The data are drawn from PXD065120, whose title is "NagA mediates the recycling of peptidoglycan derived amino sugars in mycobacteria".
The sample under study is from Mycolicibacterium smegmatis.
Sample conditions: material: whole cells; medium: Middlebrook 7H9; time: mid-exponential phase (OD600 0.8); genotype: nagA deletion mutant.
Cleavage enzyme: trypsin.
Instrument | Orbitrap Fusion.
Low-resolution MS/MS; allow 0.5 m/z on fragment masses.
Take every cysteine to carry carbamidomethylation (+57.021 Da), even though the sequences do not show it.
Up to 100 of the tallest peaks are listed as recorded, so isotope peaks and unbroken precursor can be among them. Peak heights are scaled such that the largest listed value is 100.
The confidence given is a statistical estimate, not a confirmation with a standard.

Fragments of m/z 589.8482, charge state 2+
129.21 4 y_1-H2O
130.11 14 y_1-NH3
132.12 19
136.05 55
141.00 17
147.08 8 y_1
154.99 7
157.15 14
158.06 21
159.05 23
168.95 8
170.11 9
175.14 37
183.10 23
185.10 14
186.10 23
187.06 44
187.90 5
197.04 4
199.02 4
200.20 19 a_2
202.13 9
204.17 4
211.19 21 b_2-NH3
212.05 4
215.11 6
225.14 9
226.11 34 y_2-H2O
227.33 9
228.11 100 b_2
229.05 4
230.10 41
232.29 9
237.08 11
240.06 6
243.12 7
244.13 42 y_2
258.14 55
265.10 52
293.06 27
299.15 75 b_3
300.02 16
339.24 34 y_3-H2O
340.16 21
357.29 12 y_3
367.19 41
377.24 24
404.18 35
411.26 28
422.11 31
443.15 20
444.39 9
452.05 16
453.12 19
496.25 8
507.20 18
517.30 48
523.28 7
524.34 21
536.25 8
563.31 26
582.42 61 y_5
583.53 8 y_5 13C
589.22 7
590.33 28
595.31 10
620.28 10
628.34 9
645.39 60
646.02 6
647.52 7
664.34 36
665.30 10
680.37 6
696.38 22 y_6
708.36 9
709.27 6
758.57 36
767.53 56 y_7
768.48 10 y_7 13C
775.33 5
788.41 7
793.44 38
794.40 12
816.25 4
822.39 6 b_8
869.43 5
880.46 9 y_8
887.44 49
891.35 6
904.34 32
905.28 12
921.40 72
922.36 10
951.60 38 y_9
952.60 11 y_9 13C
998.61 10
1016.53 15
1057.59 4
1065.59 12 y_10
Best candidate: INAIANPQLPK - 99%
Modified residues: none | Chemical formula: C53H91N15O15 | Calculated mass: 1177.6819 Da | Cleavages seen: 9 of 10 | Source protein: Polyribonucleotide nucleotidyltransferase (pnp, A0QVQ5) | Position in protein: 651-661 | Organism: Mycolicibacterium smegmatis | Neutral mass: 1177.682 Da